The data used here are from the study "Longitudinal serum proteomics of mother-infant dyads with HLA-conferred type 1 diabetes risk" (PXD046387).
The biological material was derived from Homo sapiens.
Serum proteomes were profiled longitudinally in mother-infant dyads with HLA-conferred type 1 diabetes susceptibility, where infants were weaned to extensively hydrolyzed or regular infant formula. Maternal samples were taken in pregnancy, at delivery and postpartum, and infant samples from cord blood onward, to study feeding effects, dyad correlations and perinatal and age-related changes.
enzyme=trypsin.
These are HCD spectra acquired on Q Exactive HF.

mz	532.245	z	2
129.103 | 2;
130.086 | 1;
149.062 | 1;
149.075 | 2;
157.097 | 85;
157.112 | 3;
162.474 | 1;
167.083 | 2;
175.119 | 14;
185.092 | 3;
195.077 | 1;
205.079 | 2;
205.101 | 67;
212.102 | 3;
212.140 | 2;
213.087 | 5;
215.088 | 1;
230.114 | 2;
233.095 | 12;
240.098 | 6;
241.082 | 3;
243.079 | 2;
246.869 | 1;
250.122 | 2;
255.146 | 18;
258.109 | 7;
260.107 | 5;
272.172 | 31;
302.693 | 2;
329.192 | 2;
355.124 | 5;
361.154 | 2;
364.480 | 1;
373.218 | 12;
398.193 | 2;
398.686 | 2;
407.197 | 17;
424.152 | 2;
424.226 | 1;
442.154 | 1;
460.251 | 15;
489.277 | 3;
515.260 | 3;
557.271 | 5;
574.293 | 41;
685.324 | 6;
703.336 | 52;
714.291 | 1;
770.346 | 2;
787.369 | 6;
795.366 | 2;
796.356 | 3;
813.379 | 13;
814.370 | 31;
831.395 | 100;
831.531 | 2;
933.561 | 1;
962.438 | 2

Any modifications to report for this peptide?
None to report.

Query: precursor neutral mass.
1062.475 Da, obtained as 2 × (m/z − 1.00728).

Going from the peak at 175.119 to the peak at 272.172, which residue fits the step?
Gap: 97.053 | Match: proline (P) | Residue mass: 97.053

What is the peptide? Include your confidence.
TMQENSTPR - 99%

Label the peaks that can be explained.
175.119,y1
272.172,y2
373.218,y3
460.251,y4
574.293,y5
703.336,y6
831.395,y7
962.438,y8
233.095,b2
361.154,b3
255.146,y2-NH3
557.271,y5-NH3
685.324,y6-H2O
813.379,y7-H2O
814.370,y7-NH3
407.197,y7-H2O++
205.101,a2
230.114,internal QE-CO
240.098,internal QE-H2O
258.109,internal QE
260.107,internal MQ

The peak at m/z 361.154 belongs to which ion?
It is b3 at m/z 361.154: the first 3 residues (TMQ), charge 1+.

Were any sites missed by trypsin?
None present.

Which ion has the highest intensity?
Peak m/z 831.395 -> y7: the last 7 residues (QENSTPR), charge 1+.